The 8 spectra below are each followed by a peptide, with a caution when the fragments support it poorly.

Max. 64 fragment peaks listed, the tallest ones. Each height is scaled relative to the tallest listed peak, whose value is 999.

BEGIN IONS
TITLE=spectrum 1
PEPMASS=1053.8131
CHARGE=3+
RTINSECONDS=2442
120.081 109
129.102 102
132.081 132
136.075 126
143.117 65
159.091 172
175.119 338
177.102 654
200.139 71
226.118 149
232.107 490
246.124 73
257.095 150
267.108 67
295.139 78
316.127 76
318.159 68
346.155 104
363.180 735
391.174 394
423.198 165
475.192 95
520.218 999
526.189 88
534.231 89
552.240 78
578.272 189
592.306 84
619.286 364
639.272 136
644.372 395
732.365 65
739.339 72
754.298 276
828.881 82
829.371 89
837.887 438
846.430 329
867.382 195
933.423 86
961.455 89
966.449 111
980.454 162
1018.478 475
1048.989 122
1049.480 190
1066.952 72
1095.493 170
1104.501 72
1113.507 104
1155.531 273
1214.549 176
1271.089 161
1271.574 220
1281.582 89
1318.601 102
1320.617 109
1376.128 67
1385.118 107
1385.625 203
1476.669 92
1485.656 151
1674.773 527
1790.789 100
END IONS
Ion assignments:
120.081 → immonium F
136.075 → immonium Y
159.091 → immonium W
175.119 → y1
177.102 → a1
267.108 → internal-EH
316.127 → internal-WE
363.180 → a2
391.174 → b2
423.198 → internal-HGID
520.218 → b3
578.272 → y10++
619.286 → b4
644.372 → y5
732.365 → b5
828.881 → y15-H2O++
829.371 → y15-NH3++
837.887 → y15++
846.430 → y7
961.455 → y8
980.454 → y18++
1018.478 → y9
1048.989 → y19++
1104.501 → y20-H2O++
1113.507 → y20++
1155.531 → y10
1271.089 → y23++
1318.601 → y11
1320.617 → y24++
1376.128 → y25-H2O++
1385.118 → y25++
1385.625 → y25++ iso1
1476.669 → y13
1485.656 → b12
1674.773 → y15
Peptide candidates:
1) [+57.0215]-FWEVISDEHGIDPTGTYHGDSDLQLDR (moderate)

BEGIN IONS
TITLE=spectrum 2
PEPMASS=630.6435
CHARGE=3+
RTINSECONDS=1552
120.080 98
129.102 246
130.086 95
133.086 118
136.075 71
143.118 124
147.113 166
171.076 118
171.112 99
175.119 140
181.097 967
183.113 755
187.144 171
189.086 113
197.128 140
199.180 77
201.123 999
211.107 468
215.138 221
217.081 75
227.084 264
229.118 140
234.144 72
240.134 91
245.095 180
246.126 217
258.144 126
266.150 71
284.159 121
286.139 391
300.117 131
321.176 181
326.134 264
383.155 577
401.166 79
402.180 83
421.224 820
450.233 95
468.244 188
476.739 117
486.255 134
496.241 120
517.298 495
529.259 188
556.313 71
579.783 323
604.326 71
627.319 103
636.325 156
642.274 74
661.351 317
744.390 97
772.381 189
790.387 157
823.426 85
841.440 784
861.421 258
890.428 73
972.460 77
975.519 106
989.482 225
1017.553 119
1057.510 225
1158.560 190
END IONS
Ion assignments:
129.102 → y1-H2O
130.086 → y1-NH3
147.113 → y1
201.123 → a2
211.107 → b2-H2O
229.118 → b2
234.144 → y2
266.150 → internal-SPV-H2O
284.159 → internal-SPV
286.139 → internal-DGL
321.176 → y3
326.134 → b3-H2O
383.155 → b4-H2O
401.166 → b4
496.241 → b5-H2O
517.298 → y5
604.326 → y6
661.351 → y7
Peptide candidates:
1) EVDGLLTSEPM[+57.0215]GSPVSSK (very low)
2) EVDGLLTSE[+57.0215]PMGSPVSSK (very low)
The peaks do not settle the modification site.

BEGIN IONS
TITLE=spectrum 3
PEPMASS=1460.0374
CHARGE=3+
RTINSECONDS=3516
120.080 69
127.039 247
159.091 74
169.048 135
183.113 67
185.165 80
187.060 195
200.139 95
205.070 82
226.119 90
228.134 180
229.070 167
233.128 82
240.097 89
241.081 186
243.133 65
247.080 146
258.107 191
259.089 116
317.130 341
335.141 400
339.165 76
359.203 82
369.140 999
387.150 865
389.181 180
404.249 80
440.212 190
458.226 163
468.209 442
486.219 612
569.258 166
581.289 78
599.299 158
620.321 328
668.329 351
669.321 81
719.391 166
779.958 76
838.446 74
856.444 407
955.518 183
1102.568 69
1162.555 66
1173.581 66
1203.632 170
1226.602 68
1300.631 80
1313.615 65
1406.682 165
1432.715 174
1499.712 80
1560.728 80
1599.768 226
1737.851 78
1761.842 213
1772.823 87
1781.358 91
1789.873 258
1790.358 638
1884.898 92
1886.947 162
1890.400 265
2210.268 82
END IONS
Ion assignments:
120.080 → immonium F
200.139 → internal-QV-CO
226.119 → internal-PQ
228.134 → internal-QV
240.097 → internal-EQ-H2O
241.081 → b2-H2O
258.107 → internal-EQ
259.089 → b2
317.130 → internal-GVC[+57.0215]
369.140 → b3-H2O
387.150 → b3
404.249 → y4
458.226 → a4
468.209 → b4-H2O
486.219 → b4
581.289 → b5-H2O
599.299 → b5
620.321 → y6
668.329 → b6-H2O
669.321 → b6-NH3
719.391 → y7
838.446 → b8-H2O
856.444 → b8
955.518 → y9
1102.568 → y10
1203.632 → y11
1300.631 → y12-H2O
1406.682 → y25++
1432.715 → y13
1499.712 → y27++
1599.768 → y29++
1737.851 → y16
1761.842 → b32++
1781.358 → y33-H2O++
1790.358 → y33++
1884.898 → y17
1890.400 → y35++
Peptide candidates:
1) EEQVISLGPQVAEGEN[+0.9840]VFGVC[+57.0215]HIFASFNDTFVHVTDLSGK (moderate)

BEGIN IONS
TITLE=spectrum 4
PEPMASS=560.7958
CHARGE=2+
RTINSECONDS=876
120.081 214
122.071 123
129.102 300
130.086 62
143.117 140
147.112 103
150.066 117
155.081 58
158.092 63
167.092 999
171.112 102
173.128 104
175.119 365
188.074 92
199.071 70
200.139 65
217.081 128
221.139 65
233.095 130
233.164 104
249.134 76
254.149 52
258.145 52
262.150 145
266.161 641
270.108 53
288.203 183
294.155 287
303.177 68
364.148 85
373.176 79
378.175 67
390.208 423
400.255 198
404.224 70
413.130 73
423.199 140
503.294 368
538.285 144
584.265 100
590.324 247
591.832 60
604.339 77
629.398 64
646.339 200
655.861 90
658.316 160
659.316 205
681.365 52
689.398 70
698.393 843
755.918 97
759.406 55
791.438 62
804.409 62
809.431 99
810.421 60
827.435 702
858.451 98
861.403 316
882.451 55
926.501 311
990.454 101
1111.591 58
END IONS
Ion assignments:
155.081 → internal-PG
158.092 → y1-NH3
167.092 → a1
175.119 → y1
266.161 → a2
288.203 → y2
294.155 → b2
423.199 → b3
681.365 → y7-NH3
698.393 → y7
809.431 → y8-H2O
827.435 → y8
926.501 → y9
Peptide candidates:
1) H[+57.0215]VEPGNAAIR (low)
2) [+57.0215]-HVEPGNAAIR (low)
The peaks do not settle the modification site.

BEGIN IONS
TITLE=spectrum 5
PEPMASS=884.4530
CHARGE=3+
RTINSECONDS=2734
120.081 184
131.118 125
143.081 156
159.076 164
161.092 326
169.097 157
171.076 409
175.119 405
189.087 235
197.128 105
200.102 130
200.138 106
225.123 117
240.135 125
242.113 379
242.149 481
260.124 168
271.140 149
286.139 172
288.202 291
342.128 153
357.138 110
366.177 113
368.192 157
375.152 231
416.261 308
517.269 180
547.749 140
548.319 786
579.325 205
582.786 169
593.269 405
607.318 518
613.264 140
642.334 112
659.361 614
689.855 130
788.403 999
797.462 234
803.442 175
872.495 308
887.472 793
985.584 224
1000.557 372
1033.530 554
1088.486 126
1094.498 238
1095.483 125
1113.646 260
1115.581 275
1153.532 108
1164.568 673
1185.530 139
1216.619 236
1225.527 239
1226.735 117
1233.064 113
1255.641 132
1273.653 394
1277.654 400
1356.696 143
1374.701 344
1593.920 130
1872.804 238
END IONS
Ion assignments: none
Peptide candidates: no confident match

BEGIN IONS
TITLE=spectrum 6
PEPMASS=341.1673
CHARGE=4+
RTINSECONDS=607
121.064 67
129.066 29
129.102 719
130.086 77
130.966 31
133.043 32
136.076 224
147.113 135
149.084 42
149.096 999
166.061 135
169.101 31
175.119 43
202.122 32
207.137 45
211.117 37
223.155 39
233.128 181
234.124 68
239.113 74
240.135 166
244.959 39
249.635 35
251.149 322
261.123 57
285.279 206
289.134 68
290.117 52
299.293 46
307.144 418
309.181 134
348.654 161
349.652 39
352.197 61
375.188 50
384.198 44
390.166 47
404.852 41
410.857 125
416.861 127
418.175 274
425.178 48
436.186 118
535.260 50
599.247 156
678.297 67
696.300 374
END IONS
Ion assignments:
129.102 → y1-H2O
130.086 → y1-NH3
133.043 → immonium C(cam)
136.076 → immonium Y
147.113 → y1
211.117 → internal-HT-CO
223.155 → a2
233.128 → internal-PY-CO
239.113 → internal-HT
251.149 → b2
261.123 → internal-PY
289.134 → y2-H2O
290.117 → y2-NH3
307.144 → y2
348.654 → y5++
352.197 → b3
390.166 → internal-PYE
416.861 → y10+++
418.175 → y3-H2O
425.178 → internal-HTGE
436.186 → y3
599.247 → y4
696.300 → y5
Peptide candidates:
1) IHTGEKPYEC[+57.0215]K (high)
Chemical formula: C59H92N16O19S; Precursor mass error: -3.3 ppm

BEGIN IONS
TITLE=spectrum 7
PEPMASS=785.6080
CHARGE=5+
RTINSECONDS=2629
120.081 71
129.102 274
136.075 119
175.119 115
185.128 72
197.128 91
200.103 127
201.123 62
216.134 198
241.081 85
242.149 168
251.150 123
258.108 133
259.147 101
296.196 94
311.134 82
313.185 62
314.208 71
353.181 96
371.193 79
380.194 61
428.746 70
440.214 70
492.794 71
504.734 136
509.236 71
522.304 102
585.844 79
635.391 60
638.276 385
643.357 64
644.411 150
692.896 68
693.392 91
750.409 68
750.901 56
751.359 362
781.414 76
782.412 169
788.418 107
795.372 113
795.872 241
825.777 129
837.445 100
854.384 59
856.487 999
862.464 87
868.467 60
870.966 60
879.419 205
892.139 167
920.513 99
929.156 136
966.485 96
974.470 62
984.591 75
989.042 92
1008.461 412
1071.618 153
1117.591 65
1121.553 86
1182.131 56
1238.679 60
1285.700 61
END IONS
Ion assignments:
175.119 → y1
185.128 → internal-AL
200.103 → internal-QA
216.134 → internal-SK
242.149 → internal-IQ
251.150 → b2
258.108 → internal-QE
313.185 → internal-LQA
353.181 → internal-EIQ-H2O
371.193 → internal-EIQ
380.194 → b3
428.746 → y8++
440.214 → b7++
492.794 → y9++
504.734 → b8++
509.236 → b4
585.844 → y11++
638.276 → b5
643.357 → y12++
644.411 → y6
692.896 → y13++
693.392 → y13++ iso1
750.409 → y14++
751.359 → b6
825.777 → y22+++
856.487 → y8
862.464 → y16-NH3++
868.467 → y23+++
870.966 → y16++
879.419 → b7
892.139 → y24+++
920.513 → y17++
984.591 → y9
989.042 → y18++
1008.461 → b8
1071.618 → y10
1117.591 → y20++
1121.553 → b9
1285.700 → y12
Peptide candidates:
1) LHEEEIQELQAQIQEQHVQIDVDVSKPDLTAALR picked at isotope +1 (moderate)

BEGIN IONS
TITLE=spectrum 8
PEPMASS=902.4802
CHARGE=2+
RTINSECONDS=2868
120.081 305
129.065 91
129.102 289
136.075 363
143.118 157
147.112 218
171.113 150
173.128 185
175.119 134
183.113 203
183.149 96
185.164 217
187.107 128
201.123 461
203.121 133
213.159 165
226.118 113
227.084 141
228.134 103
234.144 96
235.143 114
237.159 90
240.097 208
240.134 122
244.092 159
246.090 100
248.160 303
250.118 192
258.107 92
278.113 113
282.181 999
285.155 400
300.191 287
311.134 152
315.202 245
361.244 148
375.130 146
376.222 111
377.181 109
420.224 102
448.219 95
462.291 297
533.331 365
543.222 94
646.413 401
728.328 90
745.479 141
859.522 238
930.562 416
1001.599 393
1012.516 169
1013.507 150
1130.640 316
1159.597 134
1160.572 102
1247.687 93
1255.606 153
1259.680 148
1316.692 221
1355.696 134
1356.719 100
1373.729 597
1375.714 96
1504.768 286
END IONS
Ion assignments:
129.102 → y1-H2O
147.112 → y1
173.128 → a2
183.113 → b2-H2O
185.164 → internal-VL-CO
187.107 → internal-SV
201.123 → b2
213.159 → internal-VL
244.092 → internal-GGE
246.090 → internal-MGG
248.160 → y2
282.181 → b3-H2O
285.155 → internal-ANV
300.191 → b3
361.244 → y3
375.130 → internal-MGGE
462.291 → y4
533.331 → y5
646.413 → y6
745.479 → y7
859.522 → y8
930.562 → y9
1001.599 → y10
1130.640 → y11
1259.680 → y12
1316.692 → y13
1373.729 → y14
1504.768 → y15
Peptide candidates:
1) ISVMGGEQ[+0.9840]AANVLATITK (very high)
Chemical formula: C77H134N20O27S; Precursor mass error: +0.6 ppm

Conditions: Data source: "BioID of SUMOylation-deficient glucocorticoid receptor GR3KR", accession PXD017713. Taxon: Homo sapiens. Peptides were produced with trypsin as the protease. The measurements used LTQ Orbitrap Elite as the mass spectrometer and HCD for fragmentation.